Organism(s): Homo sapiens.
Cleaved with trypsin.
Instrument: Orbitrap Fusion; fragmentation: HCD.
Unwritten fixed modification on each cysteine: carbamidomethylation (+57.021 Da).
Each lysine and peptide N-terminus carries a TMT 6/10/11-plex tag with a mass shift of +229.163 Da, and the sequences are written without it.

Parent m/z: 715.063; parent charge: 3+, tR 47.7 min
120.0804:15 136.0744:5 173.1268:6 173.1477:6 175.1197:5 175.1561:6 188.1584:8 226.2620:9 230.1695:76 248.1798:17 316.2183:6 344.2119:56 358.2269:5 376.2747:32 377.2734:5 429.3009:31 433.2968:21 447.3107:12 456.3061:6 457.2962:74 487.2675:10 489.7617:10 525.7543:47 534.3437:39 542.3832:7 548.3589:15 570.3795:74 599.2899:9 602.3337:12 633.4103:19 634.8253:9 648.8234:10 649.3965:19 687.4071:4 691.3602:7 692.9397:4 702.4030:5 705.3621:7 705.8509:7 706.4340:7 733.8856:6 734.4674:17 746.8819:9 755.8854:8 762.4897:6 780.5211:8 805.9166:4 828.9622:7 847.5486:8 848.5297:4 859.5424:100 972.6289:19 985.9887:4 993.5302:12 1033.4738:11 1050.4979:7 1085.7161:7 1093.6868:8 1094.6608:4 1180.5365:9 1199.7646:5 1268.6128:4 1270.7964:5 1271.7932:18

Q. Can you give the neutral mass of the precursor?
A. A neutral mass of 2142.167 Da follows from (m/z − 1.00728) × 3.

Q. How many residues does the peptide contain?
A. 14 residues.

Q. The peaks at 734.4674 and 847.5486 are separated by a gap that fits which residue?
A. Taking the difference yields 113.0812, in agreement with leucine or isoleucine (L/I), residue mass 113.0841.

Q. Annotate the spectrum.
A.
* 376.2747 = y1
* 433.2968 = y2
* 534.3437 = y3
* 633.4103 = y4
* 734.4674 = y5
* 847.5486 = y6
* 1093.6868 = y8
* 828.9622 = y12 2+
* 358.2269 = b1
* 487.2675 = b2
* 1050.4979 = b6
* 525.7543 = b6 2+
* 599.2899 = b7 2+
* 648.8234 = b8 2+
* 705.3621 = b9 2+
* 755.8854 = b10 2+
* 1033.4738 = b6-NH3
* 1180.5365 = b7-NH3
* 746.8819 = b10-H2O 2+
* 120.0804 = imm. F
* 136.0744 = imm. Y
* 230.1695 = intact tag

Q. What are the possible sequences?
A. QEYREDFVLTVTGK (confidence 99%)